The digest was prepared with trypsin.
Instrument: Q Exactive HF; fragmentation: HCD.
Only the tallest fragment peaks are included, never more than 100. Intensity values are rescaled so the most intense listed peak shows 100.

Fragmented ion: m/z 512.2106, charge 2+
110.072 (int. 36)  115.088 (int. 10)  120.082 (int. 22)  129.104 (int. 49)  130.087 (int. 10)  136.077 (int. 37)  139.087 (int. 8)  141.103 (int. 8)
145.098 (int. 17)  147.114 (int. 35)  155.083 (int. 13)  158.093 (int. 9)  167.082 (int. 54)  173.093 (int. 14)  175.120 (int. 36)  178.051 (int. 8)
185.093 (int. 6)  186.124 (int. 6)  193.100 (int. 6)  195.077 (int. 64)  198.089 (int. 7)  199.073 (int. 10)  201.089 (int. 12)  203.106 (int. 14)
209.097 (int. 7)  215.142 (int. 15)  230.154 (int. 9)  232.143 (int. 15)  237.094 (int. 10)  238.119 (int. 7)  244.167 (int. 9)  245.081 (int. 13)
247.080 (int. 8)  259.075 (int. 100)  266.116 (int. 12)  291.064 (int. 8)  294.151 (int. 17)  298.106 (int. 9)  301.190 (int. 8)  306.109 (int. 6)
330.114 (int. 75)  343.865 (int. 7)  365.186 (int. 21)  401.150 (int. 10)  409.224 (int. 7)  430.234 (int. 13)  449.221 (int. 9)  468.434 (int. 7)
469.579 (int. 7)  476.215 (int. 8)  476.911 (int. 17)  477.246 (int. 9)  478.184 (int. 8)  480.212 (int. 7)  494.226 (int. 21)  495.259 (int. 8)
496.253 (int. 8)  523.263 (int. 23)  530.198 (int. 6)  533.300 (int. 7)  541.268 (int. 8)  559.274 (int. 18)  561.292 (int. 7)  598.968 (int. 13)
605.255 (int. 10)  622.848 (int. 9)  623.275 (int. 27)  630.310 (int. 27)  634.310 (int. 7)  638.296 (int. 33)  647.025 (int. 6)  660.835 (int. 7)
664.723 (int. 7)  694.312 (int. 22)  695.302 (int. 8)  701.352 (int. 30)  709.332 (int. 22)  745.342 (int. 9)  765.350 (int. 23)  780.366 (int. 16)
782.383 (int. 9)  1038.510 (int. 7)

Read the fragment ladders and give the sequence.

The precursor at m/z 512.2106, charge 2+, has a neutral mass of 1022.407 Da.

y fragments, read from the C-terminus, starting with one water and one proton (19.018):
y1 147.114: +128.096 = K
y2 294.151: +147.037 = M(+15.99)
y3 365.186: +71.035 = A
y4 494.226: +129.040 = E
y5 623.275: +129.049 = E
y6 694.312: +71.037 = A
y7 765.350: +71.038 = A
Mass difference, last y ion to MH+: 258.06 = a stretch of undetermined residues

Start at 1.007 (a proton) and follow the b series from the N-terminus:
b2 259.075: +258.068 = maybe E + E
b3 330.114: +71.039 = A
b4 401.150: +71.036 = A
b5 530.198: +129.048 = E

From these steps alone: [258.068 Da]AAEEAM(+15.99)K.

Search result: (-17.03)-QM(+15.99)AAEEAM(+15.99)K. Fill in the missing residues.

(-17.03)-QM(+15.99) weighs 258.067, for the gap of 258.068.
The peptide's calculated mass is 1022.405 Da.

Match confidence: 99%
Interpreted peaks: 147.11 is y1, 294.15 is y2, 365.19 is y3, 494.23 is y4, 623.28 is y5, 694.31 is y6, 765.35 is y7, 259.08 is b2, 330.11 is b3, 401.15 is b4, 530.20 is b5, 129.10 is y1-H2O, 130.09 is y1-NH3, 230.15 is y2-CH4SO, 301.19 is y3-CH4SO, 430.23 is y4-CH4SO, 476.22 is y4-H2O, 559.27 is y5-CH4SO, 605.26 is y5-H2O, 630.31 is y6-CH4SO, 701.35 is y7-CH4SO, 195.08 is b2-CH4SO, 266.12 is b3-CH4SO, 480.21 is precursor-CH4SO²⁺